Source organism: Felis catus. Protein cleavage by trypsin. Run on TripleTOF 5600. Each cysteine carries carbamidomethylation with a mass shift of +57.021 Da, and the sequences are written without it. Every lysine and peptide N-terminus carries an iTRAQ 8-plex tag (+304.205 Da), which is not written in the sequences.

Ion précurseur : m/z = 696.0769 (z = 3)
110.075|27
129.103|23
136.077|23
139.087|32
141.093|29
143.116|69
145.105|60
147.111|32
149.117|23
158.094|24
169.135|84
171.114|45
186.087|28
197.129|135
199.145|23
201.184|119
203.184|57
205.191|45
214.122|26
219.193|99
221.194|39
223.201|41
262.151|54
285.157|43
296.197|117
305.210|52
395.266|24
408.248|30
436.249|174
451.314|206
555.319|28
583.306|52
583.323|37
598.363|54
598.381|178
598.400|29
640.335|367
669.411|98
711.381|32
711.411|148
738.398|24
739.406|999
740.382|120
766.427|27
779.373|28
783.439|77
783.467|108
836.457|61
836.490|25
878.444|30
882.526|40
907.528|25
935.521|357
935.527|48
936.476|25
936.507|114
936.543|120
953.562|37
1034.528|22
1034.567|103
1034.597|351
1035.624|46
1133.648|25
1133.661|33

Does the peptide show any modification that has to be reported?
No, none to report.

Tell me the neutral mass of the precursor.
The neutral mass is 2085.209 Da, from (m/z − 1.00728) × 3.

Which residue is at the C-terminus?
That is lysine (K).

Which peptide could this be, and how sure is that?
MFGVPVVVAVNAFK [very strong, 99%]

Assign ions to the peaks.
451.31 → y1+ +K
598.38 → y2+ +F
669.41 → y3+ +A
783.47 → y4+ +N
882.53 → y5+ +V
953.56 → y6+ +A
436.25 → b1+ +M
583.32 → b2+ +F
640.34 → b3+ +G
739.41 → b4+ +V
836.46 → b5+ +P
935.53 → b6+ +V
1034.60 → b7+ +V
1133.66 → b8+ +V
766.43 → y4-NH3+
936.54 → y6-NH3+
408.25 → a1+
555.32 → a2+
711.41 → a4+
907.53 → a6+
186.09 → internal-NA
197.13 → internal-VP
305.21 → intact tag

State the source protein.
C-1-tetrahydrofolate synthase, cytoplasmic (MTHFD1, A0ABI8A560), residues 747 to 760.

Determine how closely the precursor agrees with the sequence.
The m/z calculates to 696.0829, so the error is -8.7 ppm.

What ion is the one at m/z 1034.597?
m/z: 1034.597 | Ion: b7+ | Description: the first 7 residues (MFGVPVV), charge 1+